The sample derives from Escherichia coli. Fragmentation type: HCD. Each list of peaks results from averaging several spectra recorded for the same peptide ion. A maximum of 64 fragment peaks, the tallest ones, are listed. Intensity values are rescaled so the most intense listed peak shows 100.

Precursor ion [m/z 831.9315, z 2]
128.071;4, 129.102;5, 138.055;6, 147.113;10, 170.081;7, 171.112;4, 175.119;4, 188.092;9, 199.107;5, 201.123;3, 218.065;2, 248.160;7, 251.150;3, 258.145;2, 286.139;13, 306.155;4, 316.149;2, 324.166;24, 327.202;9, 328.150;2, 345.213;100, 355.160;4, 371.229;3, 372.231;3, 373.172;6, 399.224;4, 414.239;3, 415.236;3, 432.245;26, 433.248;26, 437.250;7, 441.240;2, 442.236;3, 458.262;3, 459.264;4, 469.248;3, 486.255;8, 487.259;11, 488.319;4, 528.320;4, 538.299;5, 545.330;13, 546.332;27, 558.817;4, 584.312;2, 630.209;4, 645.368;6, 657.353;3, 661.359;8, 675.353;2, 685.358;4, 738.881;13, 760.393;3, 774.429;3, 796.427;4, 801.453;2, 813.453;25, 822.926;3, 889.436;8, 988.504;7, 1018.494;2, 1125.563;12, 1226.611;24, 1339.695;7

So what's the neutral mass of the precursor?
Result 1661.848 Da; calc: (m/z − 1.00728) × 2.

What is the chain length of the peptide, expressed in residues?
Peptide length = 15 residues.

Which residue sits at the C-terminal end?
Arginine, symbol R.

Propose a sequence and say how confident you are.
SVHITHVEDAANTLR
Certainty: 99%

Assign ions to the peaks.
[(175.119, "y1"), (306.155, "b3-H2O"), (324.166, "b3"), (437.250, "b4"), (538.299, "b5"), (645.368, "y6"), (675.353, "b6"), (738.881, "y13^2"), (760.393, "y7"), (774.429, "b7"), (822.926, "parent-H2O^2"), (889.436, "y8"), (988.504, "y9"), (1018.494, "b9"), (1125.563, "y10"), (1226.611, "y11"), (1339.695, "y12")]